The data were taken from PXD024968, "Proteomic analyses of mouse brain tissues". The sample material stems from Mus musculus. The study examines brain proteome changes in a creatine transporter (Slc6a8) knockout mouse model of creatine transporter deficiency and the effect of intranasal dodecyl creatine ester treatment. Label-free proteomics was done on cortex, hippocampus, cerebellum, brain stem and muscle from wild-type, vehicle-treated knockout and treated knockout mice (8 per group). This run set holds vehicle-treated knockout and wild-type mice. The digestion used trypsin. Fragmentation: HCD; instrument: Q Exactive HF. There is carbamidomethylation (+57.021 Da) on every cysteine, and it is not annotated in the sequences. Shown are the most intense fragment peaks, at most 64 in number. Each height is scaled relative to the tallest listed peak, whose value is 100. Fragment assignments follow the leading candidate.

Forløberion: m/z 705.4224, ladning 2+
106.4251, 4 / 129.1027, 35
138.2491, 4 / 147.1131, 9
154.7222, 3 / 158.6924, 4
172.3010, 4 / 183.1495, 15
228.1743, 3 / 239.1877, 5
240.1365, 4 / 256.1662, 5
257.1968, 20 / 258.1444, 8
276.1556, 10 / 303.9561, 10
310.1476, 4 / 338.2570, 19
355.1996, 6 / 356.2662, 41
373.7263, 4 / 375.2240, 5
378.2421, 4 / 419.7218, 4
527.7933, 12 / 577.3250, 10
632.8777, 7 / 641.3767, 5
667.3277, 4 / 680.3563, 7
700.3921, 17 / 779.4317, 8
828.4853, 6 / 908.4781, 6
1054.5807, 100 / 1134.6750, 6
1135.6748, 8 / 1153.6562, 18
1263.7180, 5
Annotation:
147.1131,y1
276.1556,y2
375.2240,y3
700.3921,y6
828.4853,y7
1054.5807,y9
527.7933,y9^2+
1153.6562,y10
577.3250,y10^2+
641.3767,y11^2+
257.1968,b2
356.2662,b3
1134.6750,b10
1263.7180,b11
129.1027,y1-H2O
258.1444,y2-H2O
239.1877,b2-H2O
338.2570,b3-H2O
355.1996,internal-PEK
1135.6748,b10 M+1
Best match: KKVPEKPEVVEK (0.99)
Modifications: none
Calculated monoisotopic mass: 1408.8290 Da
Precursor mass error: +0.9 ppm
Share of listed intensity explained: 77%
Bond coverage: 8 of 11
Source protein: Titin (Ttn, A2ASS6)
Residues: 12697-12708
Taxon: Mus musculus
Measured neutral mass: 1408.830 Da
Order taken from the database: P4-E5, P7-V9